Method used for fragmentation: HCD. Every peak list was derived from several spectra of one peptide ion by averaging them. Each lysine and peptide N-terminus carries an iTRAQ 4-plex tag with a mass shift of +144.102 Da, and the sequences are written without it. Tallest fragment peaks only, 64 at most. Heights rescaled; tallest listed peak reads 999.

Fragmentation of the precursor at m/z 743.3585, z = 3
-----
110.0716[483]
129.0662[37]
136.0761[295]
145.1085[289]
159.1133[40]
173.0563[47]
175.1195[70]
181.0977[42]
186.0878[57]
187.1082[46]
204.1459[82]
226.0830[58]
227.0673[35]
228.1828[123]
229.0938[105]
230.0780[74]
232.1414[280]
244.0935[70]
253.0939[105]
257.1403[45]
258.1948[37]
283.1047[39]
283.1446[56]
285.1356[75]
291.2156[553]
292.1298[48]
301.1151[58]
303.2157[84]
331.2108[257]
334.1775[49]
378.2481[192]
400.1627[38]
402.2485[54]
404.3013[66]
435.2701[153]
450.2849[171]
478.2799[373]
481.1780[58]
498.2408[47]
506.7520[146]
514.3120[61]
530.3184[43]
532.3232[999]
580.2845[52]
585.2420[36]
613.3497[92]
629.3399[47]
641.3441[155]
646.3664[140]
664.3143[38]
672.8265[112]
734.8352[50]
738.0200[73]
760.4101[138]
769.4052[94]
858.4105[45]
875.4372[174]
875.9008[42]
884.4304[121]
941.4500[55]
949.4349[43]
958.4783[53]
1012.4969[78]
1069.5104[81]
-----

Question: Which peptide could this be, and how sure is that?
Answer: SVFYQDGQFHDNNPGSK (prob. 99%)

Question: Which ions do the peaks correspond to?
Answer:
- y1+, 291.2156
- y2+, 378.2481
- y3+, 435.2701
- y4+, 532.3232
- y5+, 646.3664
- y6+, 760.4101
- y7+, 875.4372
- y8+, 1012.4969
- y8++, 506.7520
- y9++, 580.2845
- y11++, 672.8265
- y14++, 875.9008
- y15++, 949.4349
- b1+, 232.1414
- b2+, 331.2108
- b3+, 478.2799
- b4+, 641.3441
- b5+, 769.4052
- b6+, 884.4304
- b7+, 941.4500
- b8+, 1069.5104
- b11++, 734.8352
- y4-H2O+, 514.3120
- y5-NH3+, 629.3399
- y7-NH3+, 858.4105
- y8-NH3++, 498.2408
- y11-NH3++, 664.3143
- a1+, 204.1459
- a2+, 303.2157
- a3+, 450.2849
- a4+, 613.3497
- internal-DG, 173.0563
- internal-GQ, 186.0878
- internal-NN, 229.0938
- internal-DN, 230.0780
- internal-QD, 244.0935
- internal-HD, 253.0939
- internal-FH-CO, 257.1403
- internal-FH, 285.1356
- internal-YQ, 292.1298
- internal-QDG, 301.1151
- internal-FHD, 400.1627
- internal-HDNN, 481.1780
- H immonium, 110.0716
- Y immonium, 136.0761
- intact tag, 145.1085